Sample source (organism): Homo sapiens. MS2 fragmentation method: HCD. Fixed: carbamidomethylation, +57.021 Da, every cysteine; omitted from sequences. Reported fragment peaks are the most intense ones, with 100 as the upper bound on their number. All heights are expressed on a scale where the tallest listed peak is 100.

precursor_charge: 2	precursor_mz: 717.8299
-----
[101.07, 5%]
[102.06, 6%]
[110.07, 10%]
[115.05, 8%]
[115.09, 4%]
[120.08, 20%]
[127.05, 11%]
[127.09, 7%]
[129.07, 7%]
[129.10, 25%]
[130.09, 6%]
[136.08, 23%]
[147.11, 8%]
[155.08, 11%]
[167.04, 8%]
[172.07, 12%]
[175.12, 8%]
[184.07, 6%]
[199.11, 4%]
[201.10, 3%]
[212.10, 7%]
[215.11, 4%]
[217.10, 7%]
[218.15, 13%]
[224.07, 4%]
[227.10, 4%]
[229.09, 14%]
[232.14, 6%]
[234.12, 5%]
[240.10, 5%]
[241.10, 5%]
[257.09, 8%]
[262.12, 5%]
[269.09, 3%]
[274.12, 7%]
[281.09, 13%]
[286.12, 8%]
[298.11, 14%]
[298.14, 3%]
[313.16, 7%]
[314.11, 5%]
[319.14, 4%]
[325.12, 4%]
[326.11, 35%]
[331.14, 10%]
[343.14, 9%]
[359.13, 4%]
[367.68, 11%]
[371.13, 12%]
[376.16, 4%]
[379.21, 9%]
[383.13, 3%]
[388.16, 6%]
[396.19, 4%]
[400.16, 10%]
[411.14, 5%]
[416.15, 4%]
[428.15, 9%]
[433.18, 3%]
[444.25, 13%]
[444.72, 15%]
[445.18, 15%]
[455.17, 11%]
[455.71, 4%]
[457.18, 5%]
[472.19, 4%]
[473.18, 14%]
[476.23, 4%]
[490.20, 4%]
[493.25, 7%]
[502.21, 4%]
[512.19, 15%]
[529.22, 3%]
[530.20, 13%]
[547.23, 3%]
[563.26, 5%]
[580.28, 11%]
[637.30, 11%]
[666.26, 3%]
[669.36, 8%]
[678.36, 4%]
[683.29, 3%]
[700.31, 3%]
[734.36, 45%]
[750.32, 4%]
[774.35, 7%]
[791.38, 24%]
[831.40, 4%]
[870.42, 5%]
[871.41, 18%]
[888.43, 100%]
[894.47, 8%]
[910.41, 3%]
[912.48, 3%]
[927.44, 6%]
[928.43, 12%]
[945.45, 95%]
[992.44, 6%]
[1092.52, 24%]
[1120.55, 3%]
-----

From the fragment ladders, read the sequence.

From precursor m/z 717.8299 and charge 2+, the neutral mass comes to 1433.645 Da.

The y-ion series, read from the C-terminus, with a start of 19.018 (water plus a proton):
y2 232.14: +213.12 = a gap that could be G + R, or N + V
y3 379.21: +147.07 = F
y4 493.25: +114.04 = N
y5 580.28: +87.03 = S
y6 637.30: +57.02 = G
y7 734.36: +97.06 = P
y8 791.38: +57.02 = G
y9 888.43: +97.05 = P
y10 945.45: +57.02 = G
y11 1092.52: +147.07 = F
From the last y ion up to MH+: 342.13 = a stretch of undetermined residues

b-ion series, N-terminus onward, starting at 1.007 (a proton):
b(n) 115.05: +114.04 = a gap consistent with N, or G + G
b(n) 172.07: +57.02 = G
b(n) 229.09: +57.02 = G
b(n) 343.14: +114.05 = N
b(n) 490.20: +147.06 = F
b(n) 547.23: +57.03 = G

These steps get as far as <gap 114.04>GGNFGPGPGSNF<gap 213.12>, leaving the gaps open.

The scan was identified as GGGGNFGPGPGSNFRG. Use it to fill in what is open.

GG accounts for the 114.04 gap (calc. 114.043).
RG accounts for the 213.12 gap (calc. 213.123).
Total: 1433.644 Da calculated, 1433.645 Da from the precursor.

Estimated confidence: 0.99
Fragment matches:
y2 +RG 232.14
y3 +F 379.21
y4 +N 493.25
y5 +S 580.28
y6 +G 637.30
y7 +P 734.36
y8 +G 791.38
y8^2+ 396.19
y9 +P 888.43
y9^2+ 444.72
y10 +G 945.45
y11 +F 1092.52
b2 +GG 115.05
b3 +G 172.07
b4 +G 229.09
b5 +N 343.14
b6 +F 490.20
b7 +G 547.23
y2-NH3 215.11
y4-NH3 476.23
y5-NH3 563.26
y8-NH3 774.35
y9-H2O 870.42
y9-NH3 871.41
y10-H2O 927.44
y10-NH3 928.43
b5-H2O 325.12
b5-NH3 326.11
b6-H2O 472.19
b6-NH3 473.18
b7-H2O 529.22
b7-NH3 530.20
b9-H2O 683.29
a4 201.10
internal GP-CO 127.09
internal GP 155.08
internal GPG 212.10
internal NF-CO 234.12
internal NF 262.12
internal GGGN 286.12
internal GNF 319.14
internal GGNF 376.16
imm F 120.08